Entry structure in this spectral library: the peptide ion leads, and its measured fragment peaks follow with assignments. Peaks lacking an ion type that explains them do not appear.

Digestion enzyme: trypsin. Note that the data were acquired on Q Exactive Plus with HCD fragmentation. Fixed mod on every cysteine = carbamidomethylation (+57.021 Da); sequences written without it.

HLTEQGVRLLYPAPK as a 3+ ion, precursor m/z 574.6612
(129.101,448) "y1-H2O+",(130.086,140) "y1-NH3+",(136.075,271) "immonium Y",
(147.112,310) "y1+",(223.154,471) "a2+",(226.153,246) "y2-H2O+",
(244.164,1000) "y2+",(251.148,523) "b2+",(412.253,103) "y4+",
(461.244,61) "b8++",(517.787,127) "b9++",(646.857,56) "b11-H2O++",
(655.860,303) "b11++",(704.392,74) "b12++",(736.412,178) "y13++",
(736.913,184) "y13++ isotope",(739.904,111) "b13++",(792.953,86) "y14++",
(793.454,103) "y14++ isotope"
Probability correct: 99%